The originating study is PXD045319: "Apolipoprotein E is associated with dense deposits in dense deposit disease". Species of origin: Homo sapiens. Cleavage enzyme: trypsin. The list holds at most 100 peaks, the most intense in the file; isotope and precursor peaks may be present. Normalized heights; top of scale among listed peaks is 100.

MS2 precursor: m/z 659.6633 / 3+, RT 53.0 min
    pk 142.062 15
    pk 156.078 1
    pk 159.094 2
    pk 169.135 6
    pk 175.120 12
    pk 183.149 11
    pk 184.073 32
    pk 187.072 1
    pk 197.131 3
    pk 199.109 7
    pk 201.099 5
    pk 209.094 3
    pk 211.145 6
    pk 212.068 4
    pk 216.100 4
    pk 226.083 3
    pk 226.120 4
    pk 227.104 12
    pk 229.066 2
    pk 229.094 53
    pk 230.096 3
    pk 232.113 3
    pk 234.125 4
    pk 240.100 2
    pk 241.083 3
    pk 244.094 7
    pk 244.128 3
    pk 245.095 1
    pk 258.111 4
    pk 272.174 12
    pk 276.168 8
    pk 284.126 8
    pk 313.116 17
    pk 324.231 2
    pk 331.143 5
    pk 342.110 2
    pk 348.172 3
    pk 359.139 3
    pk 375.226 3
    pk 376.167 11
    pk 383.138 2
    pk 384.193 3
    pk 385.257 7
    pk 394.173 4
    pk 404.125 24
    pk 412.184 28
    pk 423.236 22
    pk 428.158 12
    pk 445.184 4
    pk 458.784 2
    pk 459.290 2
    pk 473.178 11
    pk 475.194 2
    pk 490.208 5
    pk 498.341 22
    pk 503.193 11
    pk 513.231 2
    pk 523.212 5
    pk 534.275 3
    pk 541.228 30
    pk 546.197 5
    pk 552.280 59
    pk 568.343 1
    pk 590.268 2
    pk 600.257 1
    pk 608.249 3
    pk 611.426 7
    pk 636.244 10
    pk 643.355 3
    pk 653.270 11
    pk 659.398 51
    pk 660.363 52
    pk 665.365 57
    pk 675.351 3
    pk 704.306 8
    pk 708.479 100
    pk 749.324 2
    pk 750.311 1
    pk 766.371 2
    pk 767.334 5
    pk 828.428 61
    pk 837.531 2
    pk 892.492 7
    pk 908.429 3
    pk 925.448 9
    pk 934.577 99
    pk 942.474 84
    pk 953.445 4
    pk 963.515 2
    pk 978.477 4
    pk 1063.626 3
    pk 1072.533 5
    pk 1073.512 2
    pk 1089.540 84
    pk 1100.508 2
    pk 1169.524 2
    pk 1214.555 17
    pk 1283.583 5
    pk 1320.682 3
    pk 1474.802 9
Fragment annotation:
| m/z | ion |
|---|---|
| 175.12 | y1 |
| 216.10 | a2 |
| 226.08 | b2-H2O |
| 244.09 | b2 |
| 245.10 | b2 iso1 |
| 272.17 | y2 |
| 284.13 | int. PGE |
| 324.23 | int. PIL |
| 385.26 | y3 |
| 404.13 | b3 |
| 412.18 | int. PGEQ |
| 458.78 | y8-H2O++ |
| 459.29 | y8-H2O++ iso1 |
| 498.34 | y4 |
| 503.19 | b4 |
| 541.23 | int. PGEQE |
| 600.26 | b5 |
| 611.43 | y5 |
| 708.48 | y6 |
| 837.53 | y7 |
| 934.58 | y8 |
| 1063.63 | y9 |
| 1474.80 | y13 |
Plausible peptides: {"[Carbamidomethyl]-GEC[Carbamidomethyl]VPGEQEPEPILIPR": "70%", "none of these": "30%"}
Measured neutral mass: 1975.968 Da